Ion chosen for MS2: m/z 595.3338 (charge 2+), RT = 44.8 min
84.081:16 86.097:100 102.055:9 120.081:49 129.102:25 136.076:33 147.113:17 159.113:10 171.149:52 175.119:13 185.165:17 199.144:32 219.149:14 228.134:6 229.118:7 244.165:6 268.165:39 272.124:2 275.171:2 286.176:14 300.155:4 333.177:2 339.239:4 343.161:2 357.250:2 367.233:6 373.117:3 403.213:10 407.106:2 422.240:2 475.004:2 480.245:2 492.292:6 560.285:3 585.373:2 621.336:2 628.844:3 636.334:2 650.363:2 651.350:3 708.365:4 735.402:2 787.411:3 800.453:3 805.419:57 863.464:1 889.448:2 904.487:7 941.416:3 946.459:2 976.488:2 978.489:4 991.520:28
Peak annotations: 175.119 is y1; 492.292 is y4; 621.336 is y5; 708.365 is y6; 805.419 is y7; 403.213 is y7^2; 904.487 is y8; 991.520 is y9; 199.144 is b2; 286.176 is b3; 787.411 is y7-H2O; 268.165 is b3-H2O; 367.233 is b4-H2O; 171.149 is a2; 300.155 is EGL internal; 86.097 is immonium L/I; 102.055 is immonium E; 120.081 is immonium F
Ranked matches:
- VVSVPSEGLFR (99%)
Modified residues: none
Monoisotopic mass: 1188.6503 Da
Bonds covered: 7 of 10
Neutral mass: 1188.653 Da
Order not shown by the fragments: G8-F10

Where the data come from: The digestion used trypsin. Acquisition instrument: Q Exactive HF.